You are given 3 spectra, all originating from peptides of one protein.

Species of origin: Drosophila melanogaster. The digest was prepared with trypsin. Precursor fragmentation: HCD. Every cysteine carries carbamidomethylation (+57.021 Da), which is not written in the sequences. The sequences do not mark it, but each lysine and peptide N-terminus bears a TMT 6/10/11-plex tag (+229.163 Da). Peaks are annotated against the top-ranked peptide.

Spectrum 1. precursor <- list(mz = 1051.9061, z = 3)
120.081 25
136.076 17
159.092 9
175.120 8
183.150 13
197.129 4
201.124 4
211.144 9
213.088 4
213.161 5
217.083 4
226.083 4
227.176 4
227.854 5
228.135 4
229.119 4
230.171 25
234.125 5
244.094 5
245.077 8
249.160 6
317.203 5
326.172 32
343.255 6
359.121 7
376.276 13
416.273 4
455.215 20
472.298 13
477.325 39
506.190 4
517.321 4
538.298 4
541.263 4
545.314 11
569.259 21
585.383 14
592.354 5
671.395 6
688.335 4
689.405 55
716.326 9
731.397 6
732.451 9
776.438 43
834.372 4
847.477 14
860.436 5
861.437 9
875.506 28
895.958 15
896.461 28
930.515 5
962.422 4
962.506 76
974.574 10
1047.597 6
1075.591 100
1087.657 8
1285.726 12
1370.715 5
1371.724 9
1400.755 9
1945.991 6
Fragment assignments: 120.081 [immonium F], 136.076 [immonium Y], 183.150 [int. LP-CO], 201.124 [int. DL-CO], 211.144 [int. LP], 213.088 [int. PD], 213.161 [int. LV], 217.083 [int. DT], 226.083 [int. EN-H2O], 227.176 [int. IL], 229.119 [int. DL], 230.171 [whole tag], 244.094 [int. EN], 245.077 [int. DE], 326.172 [int. DLP], 343.255 [b1+], 359.121 [int. DEN], 376.276 [y1+], 455.215 [int. PLDE], 472.298 [b2+], 477.325 [y2+], 506.190 [int. DENF], 569.259 [int. PLDEN], 585.383 [b3+], 592.354 [y3+], 671.395 [y4-H2O+], 689.405 [y4+], 716.326 [int. PLDENF], 732.451 [b4+], 776.438 [y5+], 847.477 [b5+], 875.506 [y6+], 962.506 [b6+], 974.574 [y7+], 1047.597 [a7+], 1075.591 [b7+], 1087.657 [y8+], 1285.726 [b9+], 1400.755 [b10+]
Candidates, best first:
- LELFDDLPLDENFYILVVSPDTK (confidence 0.99)

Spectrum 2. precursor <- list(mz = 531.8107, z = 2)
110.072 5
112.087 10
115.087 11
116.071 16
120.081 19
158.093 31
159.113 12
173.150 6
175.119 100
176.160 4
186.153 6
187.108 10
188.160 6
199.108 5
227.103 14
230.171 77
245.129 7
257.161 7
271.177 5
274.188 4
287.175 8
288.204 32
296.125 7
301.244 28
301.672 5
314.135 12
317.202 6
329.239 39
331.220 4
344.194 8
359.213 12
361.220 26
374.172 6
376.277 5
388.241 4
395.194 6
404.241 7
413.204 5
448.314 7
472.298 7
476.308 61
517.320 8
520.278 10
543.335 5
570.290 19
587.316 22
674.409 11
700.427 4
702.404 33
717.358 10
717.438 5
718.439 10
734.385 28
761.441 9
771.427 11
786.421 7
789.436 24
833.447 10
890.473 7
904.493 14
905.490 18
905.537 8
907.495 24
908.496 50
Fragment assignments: 112.087 [immonium R-NH3], 120.081 [immonium F], 158.093 [y1-NH3+], 159.113 [int. SV-CO], 175.119 [y1+], 187.108 [int. SV], 199.108 [int. PE-CO], 227.103 [int. PE], 230.171 [whole tag], 245.129 [int. FP], 257.161 [y2-NH3+], 274.188 [y2+], 296.125 [int. PES-H2O], 301.244 [a1+], 314.135 [int. PES], 329.239 [b1+], 344.194 [y3-NH3+], 361.220 [y3+], 374.172 [int. FPE], 413.204 [int. PESV], 448.314 [a2+], 476.308 [b2+], 570.290 [y5-NH3+], 587.316 [y5+], 674.409 [a4+], 702.404 [b4+], 717.358 [y6-NH3+], 734.385 [y6+], 761.441 [a5+], 771.427 [b5-H2O+], 789.436 [b5+]
Candidates, best first:
- VFPESVR (confidence 0.99)

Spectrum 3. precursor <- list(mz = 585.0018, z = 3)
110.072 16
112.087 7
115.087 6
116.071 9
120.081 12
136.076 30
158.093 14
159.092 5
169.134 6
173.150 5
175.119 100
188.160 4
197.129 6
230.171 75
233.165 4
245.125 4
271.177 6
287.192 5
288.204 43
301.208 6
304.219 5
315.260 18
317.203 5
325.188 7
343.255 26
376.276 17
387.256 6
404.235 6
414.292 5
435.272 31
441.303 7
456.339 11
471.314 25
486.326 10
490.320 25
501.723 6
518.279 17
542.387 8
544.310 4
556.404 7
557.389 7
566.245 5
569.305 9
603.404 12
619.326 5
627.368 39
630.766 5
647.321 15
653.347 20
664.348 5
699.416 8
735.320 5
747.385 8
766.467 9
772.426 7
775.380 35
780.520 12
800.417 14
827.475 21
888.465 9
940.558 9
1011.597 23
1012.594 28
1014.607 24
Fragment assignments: 136.076 [immonium Y], 230.171 [whole tag], 317.203 [b1+], 376.276 [y1+], 404.235 [b2+], 490.320 [y2+], 518.279 [b3+], 603.404 [y3+], 619.326 [a4+], 647.321 [b4+], 747.385 [a5+], 766.467 [y4+], 775.380 [b5+], 888.465 [b6+]
Candidates, best first:
- SSNEQIVYINK (confidence 0.99)

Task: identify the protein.
Nuclear pore membrane glycoprotein 210 (Gp210, A1Z6H7).